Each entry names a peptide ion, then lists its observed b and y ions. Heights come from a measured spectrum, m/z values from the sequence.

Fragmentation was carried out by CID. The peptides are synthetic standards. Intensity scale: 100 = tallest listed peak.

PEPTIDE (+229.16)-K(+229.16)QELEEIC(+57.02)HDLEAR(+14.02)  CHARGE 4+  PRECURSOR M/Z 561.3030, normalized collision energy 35
189.135 3 y1
260.172 23 y2
294.218 2 b1^2
343.171 3 y8^3
358.247 2 b2^2
377.696 23 y6^2
389.214 8 y3
422.768 10 b3^2
457.711 9 y7^2
466.894 1 y11^3
479.310 4 b4^2
502.298 25 y4
514.253 15 y8^2
542.629 11 b9^3
543.832 26 b5^2
552.595 10 y13^3
578.774 2 y9^2
580.971 88 b10^3
587.428 2 b1
608.353 100 b6^2
617.325 38 y5
618.666 28 b11^3
643.296 1 y10^2
661.680 76 b12^3
664.895 62 b7^2
685.359 7 b13^3
699.838 18 y11^2
744.910 51 b8^2
754.384 22 y6
764.359 5 y12^2
813.440 2 b9^2
870.953 1 b10^2
914.415 7 y7

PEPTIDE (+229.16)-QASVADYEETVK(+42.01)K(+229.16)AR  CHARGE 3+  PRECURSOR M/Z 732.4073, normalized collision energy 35
358.229 10 b1
387.263 2 y4^2
429.266 7 b2
436.798 2 y5^2
487.321 17 y6^2
516.298 8 b3
551.843 23 y7^2
603.414 6 y3
615.366 9 b4
616.364 5 y8^2
686.403 9 b5
697.896 100 y9^2
755.409 5 y10^2
773.519 8 y4
790.928 10 y11^2
801.430 53 b6
840.462 6 y12^2
872.588 4 y5
883.978 18 y13^2
919.497 36 y14^2
964.494 6 b7
973.636 5 y6
975.533 13 b13^2
1011.051 24 b14^2
1093.536 8 b8
1102.678 4 y7
1222.579 5 b9
1231.721 2 y8
1394.784 2 y9
1422.695 1 b11
1509.811 1 y10
1580.848 2 y11

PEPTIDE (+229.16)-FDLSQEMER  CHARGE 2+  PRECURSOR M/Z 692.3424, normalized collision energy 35
304.162 1 y2
377.239 13 b1
435.202 29 y3
492.266 100 b2
564.245 4 y4
605.350 22 b3
779.335 16 y6
820.440 17 b5
892.419 90 y7
949.483 52 b6
1007.446 24 y8
1080.523 16 b7
1209.566 33 b8

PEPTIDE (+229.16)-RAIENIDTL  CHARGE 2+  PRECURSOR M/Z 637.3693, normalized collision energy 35
350.221 2 b4^2
407.243 3 b5^2
457.308 1 b2
463.785 4 b6^2
521.298 100 b7^2
570.393 1 b3
571.822 16 b8^2
699.435 3 b4
813.478 2 b5
817.430 2 y7
926.562 2 b6
1041.589 3 b7

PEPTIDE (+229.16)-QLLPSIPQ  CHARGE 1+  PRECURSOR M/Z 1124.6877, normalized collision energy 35
358.229 4 b1
471.313 12 b2
541.298 2 y5
584.397 47 b3
654.382 1 y6
681.450 1 b4
767.466 3 y7
768.482 16 b5
881.566 100 b6
978.619 2 b7

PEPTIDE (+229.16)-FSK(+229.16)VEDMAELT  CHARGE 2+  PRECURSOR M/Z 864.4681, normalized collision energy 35
377.239 1 b1
525.323 6 b5^2
582.837 46 b6^2
632.836 2 y9^2
648.357 11 b7^2
683.876 26 b8^2
748.397 100 b9^2
804.939 95 b10^2
808.339 2 y7
821.529 2 b3
920.597 1 b4
1049.640 1 b5
1164.667 3 b6
1351.698 1 y10
1366.744 2 b8
1495.787 1 b9

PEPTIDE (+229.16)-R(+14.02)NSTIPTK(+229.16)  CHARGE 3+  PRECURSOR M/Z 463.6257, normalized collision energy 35
188.642 8 y1^2
200.647 2 b1^2
257.669 3 b2^2
287.692 60 y3^2
301.185 3 b3^2
344.234 4 y4^2
351.708 43 b4^2
376.276 23 y1
394.758 15 y5^2
400.287 11 b1
408.250 50 b5^2
456.777 12 b6^2
477.323 25 y2
495.295 2 y7^2
507.301 6 b7^2
514.330 69 b2
574.376 100 y3
601.362 6 b3
687.460 6 y4
702.410 9 b4
788.508 6 y5
815.494 17 b5
875.540 1 y6

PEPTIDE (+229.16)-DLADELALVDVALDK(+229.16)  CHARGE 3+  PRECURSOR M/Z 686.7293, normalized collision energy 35
376.276 44 y1
491.303 100 y2
551.339 1 y8^2
586.858 10 y9^2
604.387 57 y3
643.400 3 y10^2
644.345 1 b4
675.424 30 y4
773.388 3 b5
774.492 5 y5
886.472 4 b6
889.519 6 y6
957.509 13 b7
988.588 1 y7
1070.593 8 b8
1169.661 13 b9
1284.688 4 b10
1285.793 1 y10

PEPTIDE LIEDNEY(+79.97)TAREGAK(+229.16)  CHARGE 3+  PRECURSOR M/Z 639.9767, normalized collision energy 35
227.175 8 b2
356.218 3 b3
376.276 8 y1
395.243 6 y5^2
430.761 6 y6^2
447.313 4 y2
471.245 5 b4
481.285 10 y7^2
504.334 9 y3
585.288 5 b5
602.800 28 y8^2
633.377 4 y4
667.321 11 y9^2
707.798 5 b11^2
714.330 3 b6
724.343 25 y10^2
736.309 3 b12^2
771.827 2 b13^2
781.856 51 y11^2
789.478 1 y5
846.377 100 y12^2
902.919 6 y13^2
957.360 1 b7

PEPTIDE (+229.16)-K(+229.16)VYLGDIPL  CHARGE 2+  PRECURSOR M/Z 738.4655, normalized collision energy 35
229.155 4 y2
481.826 2 b4^2
567.850 94 b6^2
624.392 100 b7^2
672.918 6 b8^2
849.560 1 b3
962.644 1 b4
1134.692 5 b6
1247.776 18 b7

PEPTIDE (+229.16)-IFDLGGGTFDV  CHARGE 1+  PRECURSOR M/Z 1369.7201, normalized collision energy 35
490.323 6 b2
605.350 47 b3
718.434 18 b4
775.455 12 b5
832.477 10 b6
889.498 11 b7
990.546 17 b8
1027.473 2 y10
1137.614 15 b9
1252.641 100 b10